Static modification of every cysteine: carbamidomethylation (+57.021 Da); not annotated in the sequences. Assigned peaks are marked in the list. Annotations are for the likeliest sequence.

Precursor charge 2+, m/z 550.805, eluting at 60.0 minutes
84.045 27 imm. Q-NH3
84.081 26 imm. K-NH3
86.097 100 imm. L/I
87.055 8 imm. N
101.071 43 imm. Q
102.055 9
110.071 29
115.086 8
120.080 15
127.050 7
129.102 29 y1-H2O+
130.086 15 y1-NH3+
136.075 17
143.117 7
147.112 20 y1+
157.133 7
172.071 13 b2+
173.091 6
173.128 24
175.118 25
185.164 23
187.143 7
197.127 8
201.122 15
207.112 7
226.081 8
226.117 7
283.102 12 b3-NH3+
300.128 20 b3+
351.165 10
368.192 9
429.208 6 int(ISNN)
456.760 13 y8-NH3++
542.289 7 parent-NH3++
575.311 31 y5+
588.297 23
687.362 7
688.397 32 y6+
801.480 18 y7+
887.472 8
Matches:
1. GNQLISNNIK (very high, 99%)
Modifications: none
Formula: C46H81N15O16
Theoretical neutral mass: 1099.5986 Da
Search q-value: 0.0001
Observed mass: 1099.595 Da
Stretches of unproven order: G1-N2, S6-I9

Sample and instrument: The sample was taken from Mus musculus. Experimental condition: treatment: proximity labeling with Lamp1 bait. The digestion used trypsin. Spectra from Q Exactive, fragmentation method HCD.